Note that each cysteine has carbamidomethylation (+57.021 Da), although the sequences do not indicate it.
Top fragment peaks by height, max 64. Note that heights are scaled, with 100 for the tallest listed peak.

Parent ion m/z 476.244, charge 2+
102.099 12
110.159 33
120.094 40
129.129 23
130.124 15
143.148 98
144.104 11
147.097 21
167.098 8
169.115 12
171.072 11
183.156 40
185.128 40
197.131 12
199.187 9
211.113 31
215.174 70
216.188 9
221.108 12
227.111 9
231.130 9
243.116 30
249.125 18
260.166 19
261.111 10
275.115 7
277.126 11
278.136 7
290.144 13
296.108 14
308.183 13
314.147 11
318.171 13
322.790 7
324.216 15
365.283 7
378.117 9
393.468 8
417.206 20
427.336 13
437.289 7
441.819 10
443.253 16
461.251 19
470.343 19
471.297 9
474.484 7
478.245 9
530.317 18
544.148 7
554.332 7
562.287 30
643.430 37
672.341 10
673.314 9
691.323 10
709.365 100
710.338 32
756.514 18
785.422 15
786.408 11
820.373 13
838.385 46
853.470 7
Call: IEFTFER(+10) 99%
PTMs: a heavy SILAC label on R7 | Calculated mass: 950.4737 Da | Share of listed intensity explained: 21% | Taxon: Homo sapiens | Order not shown by the fragments: F5-E6
Assigned peaks: {"709.365": "y5", "838.385": "y6", "185.128": "y1", "562.287": "y4", "461.251": "y3", "820.373": "y6-H2O", "691.323": "y5-H2O"}

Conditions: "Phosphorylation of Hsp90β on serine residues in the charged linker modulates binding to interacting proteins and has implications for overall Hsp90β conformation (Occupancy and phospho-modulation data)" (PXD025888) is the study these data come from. The sample originates from Homo sapiens. Instrument used: Orbitrap Fusion.